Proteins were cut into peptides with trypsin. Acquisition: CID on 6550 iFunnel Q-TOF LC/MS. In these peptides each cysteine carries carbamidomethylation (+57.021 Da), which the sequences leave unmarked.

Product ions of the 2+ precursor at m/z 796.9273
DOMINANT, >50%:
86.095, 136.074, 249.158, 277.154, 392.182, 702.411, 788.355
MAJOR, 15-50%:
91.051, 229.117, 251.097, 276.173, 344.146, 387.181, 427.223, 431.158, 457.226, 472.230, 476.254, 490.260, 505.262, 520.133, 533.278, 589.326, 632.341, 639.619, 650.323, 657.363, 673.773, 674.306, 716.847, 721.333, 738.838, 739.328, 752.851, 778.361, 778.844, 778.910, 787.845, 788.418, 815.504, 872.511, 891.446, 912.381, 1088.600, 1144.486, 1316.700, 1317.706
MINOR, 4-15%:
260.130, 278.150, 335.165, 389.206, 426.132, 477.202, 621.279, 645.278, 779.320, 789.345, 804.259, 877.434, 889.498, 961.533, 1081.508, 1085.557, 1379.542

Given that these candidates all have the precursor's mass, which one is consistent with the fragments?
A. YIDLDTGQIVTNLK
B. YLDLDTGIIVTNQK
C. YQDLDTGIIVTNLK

Answer: B

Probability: 99%
Annotation:
86.095 Imm-L/I
136.074 Imm-Y
229.117 LD internal
249.158 a2
277.154 b2
344.146 DLD internal
392.182 b3
457.226 LDLD internal
490.260 y4
505.262 b4
589.326 y5
702.411 y6
721.333 b6
778.361 b7
788.418 precursor-NH3++
815.504 y7
872.511 y8
891.446 b8
1088.600 y10
1316.700 y12
1317.706 y12 isotope